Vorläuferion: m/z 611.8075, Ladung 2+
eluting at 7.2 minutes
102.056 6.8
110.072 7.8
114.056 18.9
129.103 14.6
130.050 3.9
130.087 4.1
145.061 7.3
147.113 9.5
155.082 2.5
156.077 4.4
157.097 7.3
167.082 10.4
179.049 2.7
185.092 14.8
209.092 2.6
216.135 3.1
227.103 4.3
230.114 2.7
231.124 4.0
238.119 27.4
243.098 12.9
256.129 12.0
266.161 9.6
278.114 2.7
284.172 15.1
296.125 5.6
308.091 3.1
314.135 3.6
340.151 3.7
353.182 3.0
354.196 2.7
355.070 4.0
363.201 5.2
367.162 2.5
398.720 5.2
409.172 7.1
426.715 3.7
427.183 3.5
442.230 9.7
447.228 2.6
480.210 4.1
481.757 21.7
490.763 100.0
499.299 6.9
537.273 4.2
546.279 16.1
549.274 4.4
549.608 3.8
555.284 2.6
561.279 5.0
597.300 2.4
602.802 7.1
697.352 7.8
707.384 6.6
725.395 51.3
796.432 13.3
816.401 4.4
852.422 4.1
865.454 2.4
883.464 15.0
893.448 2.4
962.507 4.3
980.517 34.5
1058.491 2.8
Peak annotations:
- y1 +K, 147.113
- y2 +H, 284.172
- y4 +SK, 499.299
- y6 +PE, 725.395
- y6++, 363.201
- y7 +A, 796.432
- y7++, 398.720
- y8 +S, 883.464
- y9 +P, 980.517
- y9++, 490.763
- y10++ +E, 555.284
- b1 +[Acetyl]-A, 114.056
- b2 +E, 243.098
- b3 +P, 340.151
- b4 +S, 427.183
- y1-H2O, 129.103
- y1-NH3, 130.087
- y2-H2O, 266.161
- y6-H2O, 707.384
- y6-H2O++, 354.196
- y8-H2O, 865.454
- y9-H2O, 962.507
- y9-H2O++, 481.757
- y10-H2O++, 546.279
- b4-H2O, 409.172
- b5-H2O, 480.210
- b10-H2O, 1058.491
- prec-H2O++, 602.802
- PS-CO internal, 157.097
- PS-H2O internal, 167.082
- PS internal, 185.092
- EP-H2O internal, 209.092
- SK internal, 216.135
- EP internal, 227.103
- PSA-H2O internal, 238.119
- PSA internal, 256.129
- EPS-H2O internal, 296.125
- EPS internal, 314.135
- PSAP internal, 353.182
- PESK internal, 442.230
- immonium E, 102.056
- immonium H, 110.072
Likeliest peptide: [Acetyl]-AEPSAPESKHK 0.99
PTMs: acetylation on the N-terminus | Formula: C52H83N15O19 | Monoisotopic mass: 1221.5990 Da | Backbone bonds with an ion: 8 of 10 | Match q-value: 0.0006 | Protein's organism: Mus musculus

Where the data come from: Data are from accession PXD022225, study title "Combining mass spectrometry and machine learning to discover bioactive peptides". The sample was taken from Mus musculus. Which protease was used? None; the peptides were measured undigested. The experiment used HCD for fragmentation.